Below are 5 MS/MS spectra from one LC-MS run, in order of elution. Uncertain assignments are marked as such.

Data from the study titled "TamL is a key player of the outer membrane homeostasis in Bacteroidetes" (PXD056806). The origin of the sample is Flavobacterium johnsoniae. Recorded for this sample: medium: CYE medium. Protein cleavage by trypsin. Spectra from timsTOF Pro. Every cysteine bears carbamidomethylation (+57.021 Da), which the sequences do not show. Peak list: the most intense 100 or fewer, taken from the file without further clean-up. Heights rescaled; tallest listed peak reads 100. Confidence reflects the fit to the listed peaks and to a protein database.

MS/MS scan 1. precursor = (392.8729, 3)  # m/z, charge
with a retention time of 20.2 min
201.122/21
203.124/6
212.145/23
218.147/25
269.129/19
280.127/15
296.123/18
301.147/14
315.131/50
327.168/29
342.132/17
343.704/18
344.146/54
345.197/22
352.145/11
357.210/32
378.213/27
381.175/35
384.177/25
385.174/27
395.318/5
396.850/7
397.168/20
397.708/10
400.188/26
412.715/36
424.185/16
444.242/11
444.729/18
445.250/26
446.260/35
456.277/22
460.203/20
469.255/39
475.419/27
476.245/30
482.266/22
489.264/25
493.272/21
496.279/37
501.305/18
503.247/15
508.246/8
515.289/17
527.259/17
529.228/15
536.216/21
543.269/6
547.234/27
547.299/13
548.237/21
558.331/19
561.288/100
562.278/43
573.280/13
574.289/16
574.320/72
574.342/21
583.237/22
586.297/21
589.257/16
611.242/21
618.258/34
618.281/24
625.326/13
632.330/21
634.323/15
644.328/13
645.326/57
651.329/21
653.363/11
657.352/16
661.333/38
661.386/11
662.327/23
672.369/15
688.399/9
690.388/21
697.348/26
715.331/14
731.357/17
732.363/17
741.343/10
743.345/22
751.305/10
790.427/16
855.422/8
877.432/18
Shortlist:
#1 DLASTKDDLAK (strong)
Chemical formula: C49H85N13O20; Cleavages seen: 5 of 10
Peak annotations: a2 at 201.12 | y2 at 218.15 | y6++ at 345.20 | y4 at 446.26 | y5-H2O at 543.27 | y5 at 561.29 | b7 at 731.36 | b7 isotope at 732.36 | y7 at 790.43

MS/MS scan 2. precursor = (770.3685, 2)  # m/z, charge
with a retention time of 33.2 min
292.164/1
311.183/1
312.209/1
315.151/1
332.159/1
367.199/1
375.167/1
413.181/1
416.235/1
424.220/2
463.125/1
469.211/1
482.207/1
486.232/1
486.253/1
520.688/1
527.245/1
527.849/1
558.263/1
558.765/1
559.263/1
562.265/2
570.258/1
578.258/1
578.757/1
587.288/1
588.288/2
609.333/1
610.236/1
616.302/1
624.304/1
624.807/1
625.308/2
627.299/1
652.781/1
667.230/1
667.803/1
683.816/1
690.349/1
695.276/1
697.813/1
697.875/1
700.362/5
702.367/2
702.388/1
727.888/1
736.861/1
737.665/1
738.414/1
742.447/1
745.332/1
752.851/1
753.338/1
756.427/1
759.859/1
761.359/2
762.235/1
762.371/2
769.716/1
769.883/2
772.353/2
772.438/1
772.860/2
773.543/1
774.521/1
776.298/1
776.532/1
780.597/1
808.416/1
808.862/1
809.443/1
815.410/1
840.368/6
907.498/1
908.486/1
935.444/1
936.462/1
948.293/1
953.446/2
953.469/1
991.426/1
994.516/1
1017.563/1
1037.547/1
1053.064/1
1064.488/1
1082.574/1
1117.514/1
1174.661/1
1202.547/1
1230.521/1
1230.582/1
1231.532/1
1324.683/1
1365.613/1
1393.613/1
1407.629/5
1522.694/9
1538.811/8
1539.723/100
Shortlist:
#1 QYRNYDLYGGYK (strong)
Chemical formula: C71H98N18O21; Cleavages seen: 7 of 11
Peak annotations: y2-H2O at 292.16 | y3 at 367.20 | y4 at 424.22 | b8++ at 558.77 | b8++ isotope at 559.26 | b4 at 562.27 | y5-NH3 at 570.26 | b9-H2O++ at 578.26 | b9-NH3++ at 578.76 | y5 at 587.29 | y10-NH3++ at 616.30 | y11-NH3++ at 697.81 | y6 at 700.36 | parent-H2O++ at 761.36 | y7 at 815.41 | b6 at 840.37 | b7-H2O at 935.44 | b7 at 953.45 | y10-H2O at 1230.58 | b11 at 1393.61 | parent at 1539.72

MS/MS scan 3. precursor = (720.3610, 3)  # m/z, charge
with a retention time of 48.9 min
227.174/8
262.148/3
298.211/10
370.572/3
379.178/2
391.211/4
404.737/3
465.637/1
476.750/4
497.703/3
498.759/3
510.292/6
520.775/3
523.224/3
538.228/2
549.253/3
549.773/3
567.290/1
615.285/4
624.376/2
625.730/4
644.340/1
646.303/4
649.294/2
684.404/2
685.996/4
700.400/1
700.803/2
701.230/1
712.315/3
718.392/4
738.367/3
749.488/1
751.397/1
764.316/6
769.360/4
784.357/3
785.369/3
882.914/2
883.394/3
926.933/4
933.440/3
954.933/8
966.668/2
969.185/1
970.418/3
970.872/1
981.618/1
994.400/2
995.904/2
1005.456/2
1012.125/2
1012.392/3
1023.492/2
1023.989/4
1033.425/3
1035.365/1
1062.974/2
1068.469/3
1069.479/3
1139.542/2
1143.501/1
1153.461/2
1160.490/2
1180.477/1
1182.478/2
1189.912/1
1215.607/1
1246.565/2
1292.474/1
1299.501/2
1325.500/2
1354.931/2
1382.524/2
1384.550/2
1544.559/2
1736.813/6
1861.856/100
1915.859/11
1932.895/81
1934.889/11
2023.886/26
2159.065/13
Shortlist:
#1 LIAPVELRNGTTEDNGTDSR at M+1 (very weak)
#2 ILAVETGGHTSMIVKACESR (very weak)
Peak annotations for the first candidate: b2 at 227.17 | y2 at 262.15 | b3 at 298.21 | y9++ at 497.70 | y6 at 649.29 | y7 at 764.32 | y9 at 994.40

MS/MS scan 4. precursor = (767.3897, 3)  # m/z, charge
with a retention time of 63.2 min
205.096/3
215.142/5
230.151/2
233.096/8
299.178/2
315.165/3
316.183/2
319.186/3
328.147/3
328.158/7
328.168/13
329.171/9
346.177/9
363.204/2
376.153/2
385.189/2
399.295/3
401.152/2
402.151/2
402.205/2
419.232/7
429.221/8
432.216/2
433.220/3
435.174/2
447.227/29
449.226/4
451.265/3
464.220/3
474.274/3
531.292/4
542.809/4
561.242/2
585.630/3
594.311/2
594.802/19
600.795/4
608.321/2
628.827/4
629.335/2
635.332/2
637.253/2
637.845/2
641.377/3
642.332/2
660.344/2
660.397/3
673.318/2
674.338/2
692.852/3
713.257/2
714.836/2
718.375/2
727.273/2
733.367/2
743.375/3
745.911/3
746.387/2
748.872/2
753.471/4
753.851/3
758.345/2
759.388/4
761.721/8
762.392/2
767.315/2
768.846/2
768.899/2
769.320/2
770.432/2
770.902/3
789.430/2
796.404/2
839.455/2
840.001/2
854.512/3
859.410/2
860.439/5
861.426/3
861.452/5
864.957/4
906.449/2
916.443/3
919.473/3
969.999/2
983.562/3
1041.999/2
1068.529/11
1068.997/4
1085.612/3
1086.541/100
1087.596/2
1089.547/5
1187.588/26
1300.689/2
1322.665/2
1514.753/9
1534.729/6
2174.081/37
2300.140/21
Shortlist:
#1 KTEIYETYGMTETITHIAAK (very strong)
Chemical formula: C102H162N24O34S; Cleavages seen: 10 of 19
Peak annotations: b2 at 230.15 | b7++ at 433.22 | y10++ at 542.81 | y11++ at 608.32 | b5 at 635.33 | b12-H2O++ at 714.84 | y13++ at 718.38 | b6-H2O at 746.39 | y7 at 753.47 | parent-NH3+++ at 761.72 | y8 at 854.51 | y16-NH3++ at 906.45 | y9 at 983.56 | b18++ at 1042.00 | b19-H2O++ at 1068.53 | b19-NH3++ at 1069.00 | y19++ at 1086.54

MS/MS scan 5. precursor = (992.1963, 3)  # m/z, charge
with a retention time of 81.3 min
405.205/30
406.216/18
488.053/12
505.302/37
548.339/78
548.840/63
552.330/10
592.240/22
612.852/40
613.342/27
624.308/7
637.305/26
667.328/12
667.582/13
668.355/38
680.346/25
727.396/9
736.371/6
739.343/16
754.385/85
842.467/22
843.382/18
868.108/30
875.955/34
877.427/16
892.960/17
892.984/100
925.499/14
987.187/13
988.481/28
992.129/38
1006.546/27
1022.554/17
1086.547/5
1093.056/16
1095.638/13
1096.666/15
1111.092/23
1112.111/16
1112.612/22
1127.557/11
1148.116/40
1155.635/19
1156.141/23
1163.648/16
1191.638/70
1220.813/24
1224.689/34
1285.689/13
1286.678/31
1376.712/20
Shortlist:
#1 IYQYVSPIGGIPQGNYEPIVQLVAPMK (weak)
Peak annotations: b3 at 405.21 | y10++ at 548.34 | y10++ isotope at 548.84 | y11++ at 612.85 | b5 at 667.33 | b6-H2O at 736.37 | b6 at 754.39 | y10 at 1095.64 | y21++ at 1111.09 | a11 at 1163.65 | b11 at 1191.64 | y11 at 1224.69 | y24++ at 1285.69